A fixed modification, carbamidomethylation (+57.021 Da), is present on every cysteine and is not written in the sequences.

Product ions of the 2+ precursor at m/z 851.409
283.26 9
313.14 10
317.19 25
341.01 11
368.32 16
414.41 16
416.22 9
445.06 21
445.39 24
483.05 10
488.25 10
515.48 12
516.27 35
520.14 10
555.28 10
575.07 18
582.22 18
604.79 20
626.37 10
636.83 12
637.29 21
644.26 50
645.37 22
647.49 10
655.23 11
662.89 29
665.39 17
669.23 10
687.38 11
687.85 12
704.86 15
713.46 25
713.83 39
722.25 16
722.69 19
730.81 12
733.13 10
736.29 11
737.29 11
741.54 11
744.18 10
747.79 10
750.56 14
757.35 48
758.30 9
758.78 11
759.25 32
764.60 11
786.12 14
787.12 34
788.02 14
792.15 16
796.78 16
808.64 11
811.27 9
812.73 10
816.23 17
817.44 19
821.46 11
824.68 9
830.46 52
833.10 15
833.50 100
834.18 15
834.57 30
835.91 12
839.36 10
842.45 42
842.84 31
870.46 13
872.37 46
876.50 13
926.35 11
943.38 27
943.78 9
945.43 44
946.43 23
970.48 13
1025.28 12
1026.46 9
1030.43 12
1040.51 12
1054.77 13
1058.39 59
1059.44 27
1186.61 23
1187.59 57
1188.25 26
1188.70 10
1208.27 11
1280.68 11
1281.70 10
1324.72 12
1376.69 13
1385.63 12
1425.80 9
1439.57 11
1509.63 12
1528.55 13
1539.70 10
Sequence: YLTHEDADLQAQAAR
Posterior probability: 99%
Source protein: Vacuolar protein 8 (AB1Y20_008379, A0AB34ISZ0) | Measured neutral mass: 1700.803 Da | Stretches of unproven order: Y1-L2, E5-D6, L9-Q10, A13-R15
Explained peaks: y3 317.19 | y4 445.06 | y5 516.27 | y7 757.35 | y8 872.37 | y9 943.38 | y11 1187.59 | y12 1324.72 | y12^2 662.89 | y13^2 713.83 | b6 759.25 | b7 830.46 | b8 945.43 | b10 1186.61 | b12 1385.63 | b13-NH3 1439.57 | b14-H2O 1509.63 | y6-H2O or b5-H2O 626.37 | y6 or b5 644.26 | y10-H2O or b9-H2O 1040.51 | y10 or b9 1058.39 | precursor-H2O^2 842.45 | y7 M+1 758.30 | b8 M+1 946.43

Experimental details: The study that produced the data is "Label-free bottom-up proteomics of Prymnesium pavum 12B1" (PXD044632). Origin (species): Prymnesium parvum. Recorded for this sample: strain: 12B1; material: lyophilized cell pellet; extract: tryptic peptides (urea/SDS lysate). Protease: trypsin. Instrument used: Orbitrap Fusion. Fragmentation used: CID. Fragment masses are of low resolution, good to about 0.5 m/z.